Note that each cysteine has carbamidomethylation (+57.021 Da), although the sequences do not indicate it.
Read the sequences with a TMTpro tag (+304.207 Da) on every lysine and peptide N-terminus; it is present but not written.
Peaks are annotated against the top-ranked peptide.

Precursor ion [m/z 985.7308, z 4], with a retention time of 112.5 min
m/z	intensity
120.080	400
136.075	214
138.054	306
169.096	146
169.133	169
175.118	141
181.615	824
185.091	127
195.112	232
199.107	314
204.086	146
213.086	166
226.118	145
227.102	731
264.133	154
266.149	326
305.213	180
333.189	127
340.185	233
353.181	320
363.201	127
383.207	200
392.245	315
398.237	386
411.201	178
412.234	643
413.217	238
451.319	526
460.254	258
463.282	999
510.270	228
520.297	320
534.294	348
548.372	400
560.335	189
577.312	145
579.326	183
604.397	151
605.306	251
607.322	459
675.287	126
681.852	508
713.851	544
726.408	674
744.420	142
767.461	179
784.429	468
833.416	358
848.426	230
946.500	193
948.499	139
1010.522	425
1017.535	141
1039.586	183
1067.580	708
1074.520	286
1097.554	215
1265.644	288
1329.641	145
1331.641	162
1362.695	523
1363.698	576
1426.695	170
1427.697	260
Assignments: 175.118 (y1 +R); 333.189 (y3 +AS); 848.426 (y8); 1074.520 (y10 +PE); 1329.641 (y13 +PAS); 1426.695 (y14 +P); 713.851 (y14++); 392.245 (b1 +S); 463.282 (b2 +A); 560.335 (b3 +P); 784.429 (y8-CH4SO); 1010.522 (y10-CH4SO); 1097.554 (y11-CH4SO); 1265.644 (y13-CH4SO); 1362.695 (y14-CH4SO); 681.852 (y14-CH4SO++); 726.408 (b5-H3PO4); 1067.580 (b8-H3PO4); 266.149 (internal-APP); 340.185 (internal-PEL); 353.181 (internal-PPAS); 363.201 (internal-PPPA); 413.217 (internal-PPAF); 460.254 (internal-PPPPA); 510.270 (internal-PPPAF); 607.322 (internal-PPPPAF); 120.080 (Imm-F); 305.213 (whole tag); 1363.698 (y14-CH4SO M+1); 1427.697 (y14 M+1)
Best hit: SAPPS(+79.97)PPFPPPPAFPELAACTPPASPEPM(+15.99)SALASR
Estimated confidence: probable, 90%
Alternatives: -
PTMs: phosphorylation on S5 and oxidation on M29 | Chemical formula: C169[13C]7H269N40[15N]2O54PS2 | Calculated monoisotopic mass: 3938.8949 Da | Precursor mass error: -0.2 ppm | Source protein: Palladin (PALLD, Q8WX93) | Position in protein: 684-718 | Neutral mass: 3938.894 Da | Residues whose order the peaks leave open: P4-T21, P23-S25, P26-E27, P28-L32, A33-S34

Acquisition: Sample origin: Homo sapiens. Sample details: strain: RPE1; material: cells; tmt mix: wild type and Cdh1 mutant, barasertib and untreated. The protease used was trypsin. Spectra from Orbitrap Eclipse, fragmentation method HCD.